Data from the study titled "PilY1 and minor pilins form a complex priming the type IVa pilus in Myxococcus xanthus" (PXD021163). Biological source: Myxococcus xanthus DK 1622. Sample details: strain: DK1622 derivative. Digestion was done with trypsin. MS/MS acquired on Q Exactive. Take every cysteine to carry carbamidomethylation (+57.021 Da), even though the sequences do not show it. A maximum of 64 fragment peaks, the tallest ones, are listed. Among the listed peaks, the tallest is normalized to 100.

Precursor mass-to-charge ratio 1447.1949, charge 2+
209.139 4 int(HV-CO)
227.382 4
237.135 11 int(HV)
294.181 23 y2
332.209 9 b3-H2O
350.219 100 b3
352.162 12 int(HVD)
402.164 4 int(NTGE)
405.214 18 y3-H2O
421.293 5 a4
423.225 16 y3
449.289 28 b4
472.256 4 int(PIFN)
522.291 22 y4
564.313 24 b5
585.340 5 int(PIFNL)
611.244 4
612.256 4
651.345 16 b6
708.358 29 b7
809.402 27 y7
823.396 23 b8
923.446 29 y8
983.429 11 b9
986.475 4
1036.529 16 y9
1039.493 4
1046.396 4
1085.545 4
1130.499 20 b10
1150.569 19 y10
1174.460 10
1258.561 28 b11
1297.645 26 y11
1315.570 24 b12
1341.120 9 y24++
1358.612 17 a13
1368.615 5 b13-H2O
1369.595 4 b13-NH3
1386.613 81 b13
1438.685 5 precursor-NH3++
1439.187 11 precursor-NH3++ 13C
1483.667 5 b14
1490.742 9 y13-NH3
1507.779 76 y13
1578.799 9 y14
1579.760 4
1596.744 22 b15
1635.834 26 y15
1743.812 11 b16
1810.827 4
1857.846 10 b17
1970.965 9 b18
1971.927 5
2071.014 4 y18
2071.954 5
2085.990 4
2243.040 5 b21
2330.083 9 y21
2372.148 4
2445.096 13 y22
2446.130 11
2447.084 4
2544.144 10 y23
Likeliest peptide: VLHVDSGDCFQGAPIFNLNTGEVEFK
Match confidence: very strong, 99%
Intensity explained: 92%
Backbone bonds with an ion: 22 of 25
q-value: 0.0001
From protein: 5'-nucleotidase family protein (MXAN_2661, Q1D8Z3)
Location: 90-115
Protein's organism: Myxococcus xanthus
Neutral mass: 2892.375 Da
Order not fixed by the main ion series: V1-L2, T20-G21, F25-K26